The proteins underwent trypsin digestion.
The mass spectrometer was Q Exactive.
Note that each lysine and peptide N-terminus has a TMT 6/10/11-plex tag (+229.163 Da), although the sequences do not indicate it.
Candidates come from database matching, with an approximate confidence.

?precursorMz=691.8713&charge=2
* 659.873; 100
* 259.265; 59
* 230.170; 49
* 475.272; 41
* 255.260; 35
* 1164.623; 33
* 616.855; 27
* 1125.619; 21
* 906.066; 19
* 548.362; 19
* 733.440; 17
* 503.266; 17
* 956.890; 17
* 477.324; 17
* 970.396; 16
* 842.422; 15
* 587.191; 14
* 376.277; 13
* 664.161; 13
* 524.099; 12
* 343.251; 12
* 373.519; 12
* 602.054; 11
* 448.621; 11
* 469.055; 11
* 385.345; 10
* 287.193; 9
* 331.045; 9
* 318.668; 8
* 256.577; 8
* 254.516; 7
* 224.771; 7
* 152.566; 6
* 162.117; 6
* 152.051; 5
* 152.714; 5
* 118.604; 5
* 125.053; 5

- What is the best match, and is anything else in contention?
  GSEM[Oxidation]GQATK (confident)

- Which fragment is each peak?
  230.170	intact tag
287.193	b1
376.277	y1
475.272	a3
477.324	y2
503.266	b3
548.362	y3
659.873	precursor-CH4SO²⁺
733.440	y5
842.422	b7-CH4SO

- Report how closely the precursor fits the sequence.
  The error is +0.2 ppm, given a calculated m/z of 691.8711.

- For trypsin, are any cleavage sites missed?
  No missed cleavages.